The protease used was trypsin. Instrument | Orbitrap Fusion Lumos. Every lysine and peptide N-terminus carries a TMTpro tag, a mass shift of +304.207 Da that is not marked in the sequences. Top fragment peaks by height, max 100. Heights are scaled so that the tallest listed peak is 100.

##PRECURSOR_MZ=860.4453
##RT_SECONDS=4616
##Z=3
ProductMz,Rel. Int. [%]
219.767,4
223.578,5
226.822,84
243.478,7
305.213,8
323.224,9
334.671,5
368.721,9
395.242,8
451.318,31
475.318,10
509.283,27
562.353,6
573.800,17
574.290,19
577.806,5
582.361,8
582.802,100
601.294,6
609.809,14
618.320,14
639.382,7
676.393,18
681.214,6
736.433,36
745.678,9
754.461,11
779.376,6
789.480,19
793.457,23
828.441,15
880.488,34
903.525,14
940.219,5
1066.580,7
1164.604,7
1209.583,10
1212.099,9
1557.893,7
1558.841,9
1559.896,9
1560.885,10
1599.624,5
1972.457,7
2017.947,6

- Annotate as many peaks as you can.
  451.318 -> y1; 582.361 -> y2; 639.382 -> y3; 736.433 -> y4; 368.721 -> y4++; 793.457 -> y5; 880.488 -> y6; 1066.580 -> y8; 475.318 -> b2; 562.353 -> b3; 676.393 -> b4; 789.480 -> b5; 903.525 -> b6; 1164.604 -> b8; 305.213 -> tag ion

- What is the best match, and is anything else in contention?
  #1 GISNLNNM(ox)AMFSVSGPGMK [0.99]

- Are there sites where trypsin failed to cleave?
  The peptide contains none.

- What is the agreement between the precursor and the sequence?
  The m/z should be 860.4474 in theory, so the error is -2.4 ppm.

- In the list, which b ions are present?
  b2, b3, b4, b5, b6 and b8.